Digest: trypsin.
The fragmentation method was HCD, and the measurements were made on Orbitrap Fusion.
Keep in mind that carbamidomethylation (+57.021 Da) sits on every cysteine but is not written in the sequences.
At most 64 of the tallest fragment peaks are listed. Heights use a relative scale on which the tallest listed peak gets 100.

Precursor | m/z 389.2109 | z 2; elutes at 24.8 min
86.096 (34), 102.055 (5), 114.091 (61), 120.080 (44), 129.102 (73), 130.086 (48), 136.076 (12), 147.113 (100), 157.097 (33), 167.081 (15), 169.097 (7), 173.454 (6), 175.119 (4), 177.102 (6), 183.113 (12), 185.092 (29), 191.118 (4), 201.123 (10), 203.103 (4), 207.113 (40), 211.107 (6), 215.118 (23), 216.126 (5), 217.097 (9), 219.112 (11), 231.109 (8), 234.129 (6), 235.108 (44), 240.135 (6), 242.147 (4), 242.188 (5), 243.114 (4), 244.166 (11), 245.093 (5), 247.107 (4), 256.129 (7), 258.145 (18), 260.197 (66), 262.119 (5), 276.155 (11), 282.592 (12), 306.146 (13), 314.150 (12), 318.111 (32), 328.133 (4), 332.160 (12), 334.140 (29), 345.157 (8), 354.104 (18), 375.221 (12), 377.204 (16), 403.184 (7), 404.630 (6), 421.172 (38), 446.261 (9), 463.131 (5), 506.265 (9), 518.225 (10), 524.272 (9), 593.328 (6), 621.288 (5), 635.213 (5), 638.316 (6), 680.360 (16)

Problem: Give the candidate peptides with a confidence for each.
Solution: PSFADIK (99%)

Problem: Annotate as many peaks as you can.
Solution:
y1 +K 147.113
y2 +I 260.197
y3 +D 375.221
y4 +A 446.261
y5 +F 593.328
y6 +S 680.360
b2 +PS 185.092
b3 +F 332.160
b5 +AD 518.225
y1-18 129.102
y1-17 130.086
y2-18 242.188
y4-17^2 215.118
b2-18 167.081
b3-18 314.150
a2 157.097
internal-FA-28 191.118
internal-SF-28 207.113
internal-SF-18 217.097
internal-FA 219.112
internal-SF 235.108
internal-SFA 306.146
internal-FAD 334.140
internal-SFAD 421.172
immonium L/I 86.096
immonium F 120.080